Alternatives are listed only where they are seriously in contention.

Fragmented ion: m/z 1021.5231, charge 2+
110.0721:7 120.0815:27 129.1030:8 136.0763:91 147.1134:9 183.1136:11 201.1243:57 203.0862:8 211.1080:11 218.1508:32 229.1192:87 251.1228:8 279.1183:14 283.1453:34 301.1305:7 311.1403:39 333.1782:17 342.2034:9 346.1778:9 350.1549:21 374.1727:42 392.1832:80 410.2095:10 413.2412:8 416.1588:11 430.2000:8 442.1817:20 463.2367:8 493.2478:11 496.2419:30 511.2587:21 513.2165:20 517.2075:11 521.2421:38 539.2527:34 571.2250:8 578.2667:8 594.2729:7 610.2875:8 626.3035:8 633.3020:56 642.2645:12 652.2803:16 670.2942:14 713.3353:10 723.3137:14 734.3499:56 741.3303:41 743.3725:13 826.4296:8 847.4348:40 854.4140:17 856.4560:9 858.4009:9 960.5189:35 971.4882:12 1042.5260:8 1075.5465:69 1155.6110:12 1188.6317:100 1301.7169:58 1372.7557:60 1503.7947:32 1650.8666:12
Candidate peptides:
1) EVYFMAIIDILTHYDAK (0.99)
Modifications: none; Intensity explained: 90%; Source protein: Phosphatidylinositol 5-phosphate 4-kinase type-2 alpha (PIP4K2A, P48426); Protein positions: 351-367; Taxon: Homo sapiens; Measured neutral mass: 2041.032 Da; Residues the ladder does not order: E1-V2
Annotation: imm. H = 110.0721 | imm. F = 120.0815 | y1-H2O = 129.1030 | imm. Y = 136.0763 | y1 = 147.1134 | a2 = 201.1243 | int MA = 203.0862 | b2-H2O = 211.1080 | y2 = 218.1508 | b2 = 229.1192 | int FM-CO = 251.1228 | int FM = 279.1183 | int YF-CO = 283.1453 | int HY = 301.1305 | int YF = 311.1403 | y3 = 333.1782 | int IID = 342.2034 | int FMA = 350.1549 | b3-H2O = 374.1727 | b3 = 392.1832 | int VYF = 410.2095 | int AIID = 413.2412 | int HYD = 416.1588 | int YFM = 442.1817 | int FMAI = 463.2367 | y4 = 496.2419 | a4 = 511.2587 | int YFMA = 513.2165 | int THYD = 517.2075 | b4-H2O = 521.2421 | b4 = 539.2527 | y5 = 633.3020 | b5-H2O = 652.2803 | b5 = 670.2942 | a6 = 713.3353 | b6-H2O = 723.3137 | y6 = 734.3499 | b6 = 741.3303 | y7 = 847.4348 | b7 = 854.4140 | y8 = 960.5189 | y9 = 1075.5465 | y10 = 1188.6317 | y11 = 1301.7169 | y12 = 1372.7557 | y13 = 1503.7947 | y14 = 1650.8666

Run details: The sample was prepared from Homo sapiens. Protein cleavage by trypsin. The technique used to fragment the peptides was HCD.